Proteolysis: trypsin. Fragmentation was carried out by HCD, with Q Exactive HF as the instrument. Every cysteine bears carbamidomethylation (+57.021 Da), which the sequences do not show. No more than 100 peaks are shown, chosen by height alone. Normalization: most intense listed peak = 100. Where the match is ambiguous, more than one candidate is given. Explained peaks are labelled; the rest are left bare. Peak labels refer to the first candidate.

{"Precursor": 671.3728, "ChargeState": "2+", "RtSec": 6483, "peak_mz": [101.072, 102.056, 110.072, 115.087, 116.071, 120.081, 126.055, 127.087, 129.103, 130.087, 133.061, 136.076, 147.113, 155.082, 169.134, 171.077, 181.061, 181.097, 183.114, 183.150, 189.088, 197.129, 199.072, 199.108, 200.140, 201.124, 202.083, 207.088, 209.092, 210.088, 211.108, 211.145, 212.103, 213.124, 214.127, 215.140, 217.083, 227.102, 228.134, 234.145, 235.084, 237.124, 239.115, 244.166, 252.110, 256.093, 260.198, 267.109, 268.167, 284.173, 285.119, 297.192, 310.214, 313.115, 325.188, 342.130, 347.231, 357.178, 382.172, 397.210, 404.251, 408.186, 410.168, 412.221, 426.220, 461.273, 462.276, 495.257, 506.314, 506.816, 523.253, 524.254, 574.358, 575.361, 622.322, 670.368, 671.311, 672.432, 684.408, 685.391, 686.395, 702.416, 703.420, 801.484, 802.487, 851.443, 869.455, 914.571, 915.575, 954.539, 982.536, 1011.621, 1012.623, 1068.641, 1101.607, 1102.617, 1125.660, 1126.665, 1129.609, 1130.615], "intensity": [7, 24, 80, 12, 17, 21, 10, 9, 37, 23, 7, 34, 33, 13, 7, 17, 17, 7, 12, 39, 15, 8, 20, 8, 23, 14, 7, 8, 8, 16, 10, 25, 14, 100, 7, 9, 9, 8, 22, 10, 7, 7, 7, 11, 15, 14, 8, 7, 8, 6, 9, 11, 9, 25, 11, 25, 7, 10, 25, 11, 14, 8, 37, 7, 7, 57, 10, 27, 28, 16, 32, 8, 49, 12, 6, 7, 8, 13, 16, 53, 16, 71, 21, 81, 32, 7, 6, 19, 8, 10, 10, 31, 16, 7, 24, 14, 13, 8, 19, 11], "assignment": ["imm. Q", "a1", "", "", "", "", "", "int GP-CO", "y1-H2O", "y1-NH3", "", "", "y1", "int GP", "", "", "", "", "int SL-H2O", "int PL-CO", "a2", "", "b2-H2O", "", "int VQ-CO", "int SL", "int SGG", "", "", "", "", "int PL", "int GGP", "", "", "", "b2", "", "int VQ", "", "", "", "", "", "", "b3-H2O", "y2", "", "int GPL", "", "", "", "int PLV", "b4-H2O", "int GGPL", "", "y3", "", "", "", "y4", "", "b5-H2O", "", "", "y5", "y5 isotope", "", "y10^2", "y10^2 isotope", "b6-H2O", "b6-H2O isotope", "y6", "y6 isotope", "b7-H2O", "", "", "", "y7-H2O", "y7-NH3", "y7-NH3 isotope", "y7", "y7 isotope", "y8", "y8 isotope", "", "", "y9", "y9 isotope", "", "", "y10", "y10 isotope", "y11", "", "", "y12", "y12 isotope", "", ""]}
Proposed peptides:
* ESGGPLVQLGGSLK	confident, 99%
Molecular formula: C58H100N16O20 | Calculated mass: 1340.7300 Da | Explained intensity: 59% | Cleavages seen: 12 of 13 | Neutral mass: 1340.731 Da | Cleavage: one end was not made by the enzyme